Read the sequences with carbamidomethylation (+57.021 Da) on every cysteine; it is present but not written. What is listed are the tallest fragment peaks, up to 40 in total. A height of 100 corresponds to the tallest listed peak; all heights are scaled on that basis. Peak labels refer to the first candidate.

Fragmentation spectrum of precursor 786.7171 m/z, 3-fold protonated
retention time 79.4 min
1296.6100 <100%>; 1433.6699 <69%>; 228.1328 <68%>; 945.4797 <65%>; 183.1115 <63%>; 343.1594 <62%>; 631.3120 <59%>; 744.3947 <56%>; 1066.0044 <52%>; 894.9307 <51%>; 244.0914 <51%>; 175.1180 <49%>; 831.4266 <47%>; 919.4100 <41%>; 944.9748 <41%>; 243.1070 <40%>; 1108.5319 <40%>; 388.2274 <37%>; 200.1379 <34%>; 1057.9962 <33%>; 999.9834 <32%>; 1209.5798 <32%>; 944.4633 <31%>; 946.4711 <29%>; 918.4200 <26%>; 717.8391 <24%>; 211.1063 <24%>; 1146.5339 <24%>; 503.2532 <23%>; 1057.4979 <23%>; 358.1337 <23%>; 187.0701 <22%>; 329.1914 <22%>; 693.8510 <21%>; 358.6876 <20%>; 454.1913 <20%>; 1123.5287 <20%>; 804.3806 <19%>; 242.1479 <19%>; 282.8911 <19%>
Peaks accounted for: y1 = 175.1180; y3 = 388.2274; y4 = 503.2532; y5 = 631.3120; y6 = 744.3947; y7 = 831.4266; y9 = 1108.5319; y10 = 1209.5798; y11 = 1296.6100; y12 = 1433.6699; y15++ = 894.9307; y16++ = 944.4633; y18++ = 1066.0044; b2 = 228.1328; b3 = 343.1594; y17-NH3++ = 999.9834; y18-NH3++ = 1057.4979; b2-NH3 = 211.1063; b4-NH3 = 454.1913; a2 = 200.1379; QL internal = 242.1479; NQ internal = 243.1070; DQ internal = 244.0914; NDQ internal = 358.1337; y18-NH3++ iso1 = 1057.9962
Best hit: LNDQVNQLHSTYNSLQDNVR - 99%
Formula: C98H156N32O36 | Intensity explained: 70% | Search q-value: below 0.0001 | Source protein: Envoplakin a (evpla, A0A671YGU6) | Location: 1246-1265 | Observed mass: 2357.129 Da | Residues the ladder does not order: L1-N2, N6-L8, Y12-N13, N18-V19

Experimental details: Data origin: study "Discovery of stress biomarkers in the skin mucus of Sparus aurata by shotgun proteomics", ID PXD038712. The sample was taken from Sparus aurata. The sample: material: skin mucus; treatment: hypoxia. The enzyme used for digestion was trypsin. Spectrometer: Q Exactive.